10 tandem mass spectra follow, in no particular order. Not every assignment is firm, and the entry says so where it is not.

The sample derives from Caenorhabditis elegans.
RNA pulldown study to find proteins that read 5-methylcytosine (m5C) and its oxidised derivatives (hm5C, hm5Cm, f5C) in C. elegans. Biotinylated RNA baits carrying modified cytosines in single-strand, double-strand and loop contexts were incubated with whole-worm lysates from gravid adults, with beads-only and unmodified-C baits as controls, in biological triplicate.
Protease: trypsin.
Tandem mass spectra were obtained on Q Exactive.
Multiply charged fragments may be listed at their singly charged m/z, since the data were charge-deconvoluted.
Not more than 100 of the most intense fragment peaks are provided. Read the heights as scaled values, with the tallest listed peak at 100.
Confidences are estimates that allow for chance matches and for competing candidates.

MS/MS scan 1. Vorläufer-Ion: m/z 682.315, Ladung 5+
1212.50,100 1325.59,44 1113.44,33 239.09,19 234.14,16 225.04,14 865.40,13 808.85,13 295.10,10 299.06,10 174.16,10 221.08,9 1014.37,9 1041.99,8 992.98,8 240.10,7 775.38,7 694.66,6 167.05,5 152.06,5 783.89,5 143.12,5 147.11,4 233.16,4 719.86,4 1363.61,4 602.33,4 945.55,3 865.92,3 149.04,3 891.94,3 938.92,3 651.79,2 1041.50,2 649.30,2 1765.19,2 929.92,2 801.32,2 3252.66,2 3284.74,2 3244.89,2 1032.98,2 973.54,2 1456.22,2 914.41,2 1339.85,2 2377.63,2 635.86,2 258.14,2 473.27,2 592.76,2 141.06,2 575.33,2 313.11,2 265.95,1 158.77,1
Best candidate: HGDDC(cam)SARDVVIPSDSEQNTYDVRDLIDSK with an M+1 precursor
Chance of being right: 0.90
Bonds covered: 11 of 29 | Species: Caenorhabditis elegans
Fragment matches: y1 147.11; y2 234.14; y8^2 473.27; y5 575.33; y18^3 694.66; y12^2 719.86; y13-NH3^2 775.38; y13^2 783.89; y15^2 891.94; y8 945.55; b9 1014.37; y18-NH3^2 1032.98; y18^2 1041.50; b10 1113.44; b11 1212.50; b12 1325.59

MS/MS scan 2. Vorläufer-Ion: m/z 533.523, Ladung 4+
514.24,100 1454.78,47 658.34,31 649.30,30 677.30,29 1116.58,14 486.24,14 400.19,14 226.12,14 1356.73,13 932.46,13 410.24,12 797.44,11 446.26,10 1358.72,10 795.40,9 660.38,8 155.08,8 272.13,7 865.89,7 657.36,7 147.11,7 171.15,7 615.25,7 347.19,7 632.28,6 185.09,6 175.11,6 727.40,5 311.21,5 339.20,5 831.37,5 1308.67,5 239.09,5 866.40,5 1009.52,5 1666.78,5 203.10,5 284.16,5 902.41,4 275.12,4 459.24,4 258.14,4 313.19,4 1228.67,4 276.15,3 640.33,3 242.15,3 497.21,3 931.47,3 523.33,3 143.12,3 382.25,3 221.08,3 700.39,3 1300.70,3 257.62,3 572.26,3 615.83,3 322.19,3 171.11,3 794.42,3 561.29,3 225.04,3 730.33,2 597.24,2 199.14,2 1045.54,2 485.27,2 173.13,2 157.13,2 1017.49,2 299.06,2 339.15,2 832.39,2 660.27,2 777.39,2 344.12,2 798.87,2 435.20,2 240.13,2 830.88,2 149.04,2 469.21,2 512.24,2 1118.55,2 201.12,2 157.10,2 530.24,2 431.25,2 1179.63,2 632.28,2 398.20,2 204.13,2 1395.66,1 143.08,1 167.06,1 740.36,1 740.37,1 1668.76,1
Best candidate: RDQNYPGAIAIHHPN(deam)VAEK
Chance of being right: 0.99
Bonds covered: 16 of 18 | Species: Achromobacter lyticus
Fragment matches: internal VA-CO 143.12; y1 147.11; internal PG 155.08; internal VA 171.11; internal PGA 226.12; internal GAI 242.15; b4^2 257.62; y2-H2O 258.14; b2 272.13; internal HH 275.12; y2 276.15; internal GAIA 313.19; internal AIH 322.19; b5^2 339.15; internal PGAI 339.20; y3 347.19; y7^2 398.20; b3 400.19; internal PGAIA 410.24; y4 446.26; internal AIHH 459.24; a4 486.24; b4-NH3 497.21; internal PN(deam)VAE 512.24; b4 514.24; y5 561.29; y6-H2O 640.33; a5 649.30; y6 658.34; b5-NH3 660.27; b5 677.30; y7-H2O 777.39; y7 795.40; b7 831.37; b8 902.41; y8 932.46; y9 1045.54; y10 1116.58; y12 1300.70; y14 1454.78

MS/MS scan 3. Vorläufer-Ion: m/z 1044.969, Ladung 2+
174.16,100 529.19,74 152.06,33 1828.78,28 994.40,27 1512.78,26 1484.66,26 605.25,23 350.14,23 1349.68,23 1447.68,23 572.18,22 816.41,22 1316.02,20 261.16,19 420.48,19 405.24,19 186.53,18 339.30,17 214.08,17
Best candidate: (fo)-NAEDALLDITREDGGDDNK
Chance of being right: 0.35
Fragment matches: b2 214.08; y2 261.16; b5 529.19; y6 605.25; y15^2 816.41; y13 1447.68; b13 1484.66; b17 1828.78

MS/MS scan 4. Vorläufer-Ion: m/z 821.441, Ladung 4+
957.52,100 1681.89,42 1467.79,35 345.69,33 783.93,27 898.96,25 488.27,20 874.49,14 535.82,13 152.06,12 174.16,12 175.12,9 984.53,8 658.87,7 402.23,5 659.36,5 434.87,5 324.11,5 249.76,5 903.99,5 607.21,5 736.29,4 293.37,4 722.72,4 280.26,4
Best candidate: DRIAPHLATLVEAVN(deam)DVPASVEPSAVALRDR
Chance of being right: 0.90
Bonds covered: 10 of 30 | Species: Caenorhabditis elegans
Fragment matches: y1 175.12; b6^2 345.69; b7^2 402.23; b9^2 488.27; b12^2 658.87; y15^2 783.93; b8 874.49; y17^2 898.96; b9-H2O 957.52; y14 1467.79; y16 1681.89

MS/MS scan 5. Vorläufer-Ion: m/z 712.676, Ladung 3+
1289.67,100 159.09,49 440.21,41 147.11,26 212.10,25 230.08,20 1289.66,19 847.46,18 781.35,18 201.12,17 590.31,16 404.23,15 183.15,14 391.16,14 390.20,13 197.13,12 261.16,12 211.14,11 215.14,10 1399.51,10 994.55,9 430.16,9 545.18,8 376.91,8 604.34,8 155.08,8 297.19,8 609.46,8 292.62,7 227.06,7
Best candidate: NDEADSTIPGGLDFLTVENK with an M+1 precursor
Chance of being right: 0.90
Bonds covered: 8 of 19 | Species: Caenorhabditis elegans
Fragment matches: y1 147.11; internal PGG 212.10; b2 230.08; y2 261.16; y3 390.20; b4 430.16; internal PGGLD 440.21; b5 545.18; y5 590.31; y12 1289.67

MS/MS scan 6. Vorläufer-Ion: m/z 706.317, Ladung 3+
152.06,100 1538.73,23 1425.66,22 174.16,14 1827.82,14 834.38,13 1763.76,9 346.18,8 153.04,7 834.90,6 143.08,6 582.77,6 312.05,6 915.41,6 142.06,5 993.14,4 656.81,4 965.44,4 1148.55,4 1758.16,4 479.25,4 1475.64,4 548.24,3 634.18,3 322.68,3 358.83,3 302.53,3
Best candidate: STTC(cam)EINFPTRFN(deam)SDGNR
Chance of being right: 0.80
Fragment matches: y3 346.18; y5 548.24; y10^2 582.77; y14^2 834.38; y12 1425.66; y13 1538.73; y15 1827.82

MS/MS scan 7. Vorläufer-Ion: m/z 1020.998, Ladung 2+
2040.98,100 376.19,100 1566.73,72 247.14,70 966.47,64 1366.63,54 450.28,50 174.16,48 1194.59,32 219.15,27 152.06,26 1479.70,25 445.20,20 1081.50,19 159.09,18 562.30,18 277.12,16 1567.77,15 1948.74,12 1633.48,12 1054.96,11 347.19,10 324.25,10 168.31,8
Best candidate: VFEVSLGDLN(deam)NSEADFRK
Chance of being right: 0.98
Bonds covered: 9 of 17 | Species: Caenorhabditis elegans
Fragment matches: a2 219.15; b2 247.14; internal FE 277.12; b3 376.19; y3 450.28; b5 562.30; y8 966.47; y9 1081.50; y10 1194.59; y12 1366.63; y13 1479.70; y14 1566.73; p 2040.98

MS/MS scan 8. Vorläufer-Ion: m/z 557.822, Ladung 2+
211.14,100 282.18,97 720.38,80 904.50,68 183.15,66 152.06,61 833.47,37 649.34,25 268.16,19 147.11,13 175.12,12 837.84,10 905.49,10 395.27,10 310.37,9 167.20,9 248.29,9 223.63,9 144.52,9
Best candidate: (+26)-LAALAAFNAAR
Chance of being right: 0.85
Bonds covered: 5 of 10 | Species: Caenorhabditis elegans
Fragment matches: y1 175.12; a2 183.15; b2 211.14; b3 282.18; b4 395.27; y6 649.34; y7 720.38; y8 833.47; y9 904.50

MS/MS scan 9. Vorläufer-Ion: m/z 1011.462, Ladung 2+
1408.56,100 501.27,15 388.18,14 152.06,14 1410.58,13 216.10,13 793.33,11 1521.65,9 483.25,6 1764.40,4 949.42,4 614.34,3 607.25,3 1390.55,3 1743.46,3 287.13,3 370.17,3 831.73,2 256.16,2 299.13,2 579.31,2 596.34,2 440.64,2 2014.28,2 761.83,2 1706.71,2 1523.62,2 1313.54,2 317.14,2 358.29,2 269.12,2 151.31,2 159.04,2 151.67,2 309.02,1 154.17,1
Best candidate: TSQALLPSC(cam)N(deam)GVWSDEEK
Chance of being right: 0.90
Bonds covered: 7 of 17 | Species: Caenorhabditis elegans
Fragment matches: internal SQ 216.10; internal SQA-H2O 269.12; internal SQA 287.13; b3-H2O 299.13; b3 317.14; b4-H2O 370.17; b4 388.18; b5-H2O 483.25; b5 501.27; b6-H2O 596.34; y5 607.25; b6 614.34; y6 793.33; y8 949.42; y12-H2O 1390.55; y12 1408.56; y13 1521.65

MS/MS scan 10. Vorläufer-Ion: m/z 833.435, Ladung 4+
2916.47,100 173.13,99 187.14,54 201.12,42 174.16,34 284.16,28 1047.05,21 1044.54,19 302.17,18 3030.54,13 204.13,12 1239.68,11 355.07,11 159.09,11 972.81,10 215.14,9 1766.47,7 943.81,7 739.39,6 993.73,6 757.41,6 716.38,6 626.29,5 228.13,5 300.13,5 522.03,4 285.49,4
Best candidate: TVTISGDLNLSHPVNSIEVDGEH(cam)ITTQIVGK
Chance of being right: 0.30
Could also be: TVTISGDLNLSHPVNSIEVDGE(cam)HITTQIVGK - 0.05
The doubt is over which residue is modified.
Fragment matches (top candidate): a2 173.13; internal TI-CO 187.14; b2 201.12; y2 204.13; internal TI 215.14; internal LN 228.13; b3-H2O 284.16; b3 302.17; y26^3 943.81; y19^2 1047.05; y11 1239.68; y27 2916.47